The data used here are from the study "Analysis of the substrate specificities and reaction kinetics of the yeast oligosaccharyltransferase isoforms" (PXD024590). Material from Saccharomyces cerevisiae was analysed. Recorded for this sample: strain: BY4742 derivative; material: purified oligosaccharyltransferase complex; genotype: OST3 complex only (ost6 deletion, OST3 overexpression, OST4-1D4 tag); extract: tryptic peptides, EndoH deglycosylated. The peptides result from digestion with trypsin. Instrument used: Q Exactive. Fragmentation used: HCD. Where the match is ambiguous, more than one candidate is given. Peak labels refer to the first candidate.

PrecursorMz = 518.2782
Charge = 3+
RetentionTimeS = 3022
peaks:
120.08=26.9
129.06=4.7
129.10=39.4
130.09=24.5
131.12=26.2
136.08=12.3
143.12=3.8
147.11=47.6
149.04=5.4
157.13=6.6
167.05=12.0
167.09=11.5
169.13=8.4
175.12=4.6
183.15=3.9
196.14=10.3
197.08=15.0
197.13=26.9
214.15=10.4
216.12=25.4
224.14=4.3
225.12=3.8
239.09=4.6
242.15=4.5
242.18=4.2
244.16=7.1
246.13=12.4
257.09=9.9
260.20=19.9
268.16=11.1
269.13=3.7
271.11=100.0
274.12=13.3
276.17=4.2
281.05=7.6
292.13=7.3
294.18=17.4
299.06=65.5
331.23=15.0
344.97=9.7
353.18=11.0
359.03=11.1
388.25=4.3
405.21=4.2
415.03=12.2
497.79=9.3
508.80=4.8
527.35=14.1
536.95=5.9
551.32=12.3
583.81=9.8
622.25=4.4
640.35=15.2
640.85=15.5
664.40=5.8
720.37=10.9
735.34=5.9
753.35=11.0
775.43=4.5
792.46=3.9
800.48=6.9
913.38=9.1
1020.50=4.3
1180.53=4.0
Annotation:
| m/z | ion |
|---|---|
| 147.11 | y1 +K |
| 260.20 | y2 +L |
| 331.23 | y3 +A |
| 527.35 | y5 +PV |
| 800.48 | y8 +SSV |
| 497.79 | y9^2 +H(cam) |
| 583.81 | y11^2 +GD |
| 640.35 | y12^2 +L |
| 720.37 | y13^2 +C(cam) |
| 274.12 | b2 +LC(cam) |
| 129.10 | y1-H2O |
| 130.09 | y1-NH3 |
| 242.18 | y2-H2O |
| 246.13 | a2 |
| 268.16 | PVA internal |
| 640.85 | y12^2 13C |
Top candidate: LC(cam)LGDH(cam)SSVPVALK
Assignment confidence: strong
Modifications: carbamidomethylation on C2 and carbamidomethylation on H6
Molecular formula: C67H113N19O21S
Precursor error: +3.1 ppm
Matched intensity: 32%
Bonds covered: 9 of 13
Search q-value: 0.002
From protein: Nucleoporin POM152 (POM152, P39685)
Precursor neutral mass: 1551.813 Da
Order not fixed by the main ion series: G4-D5, S7-V9, P10-V11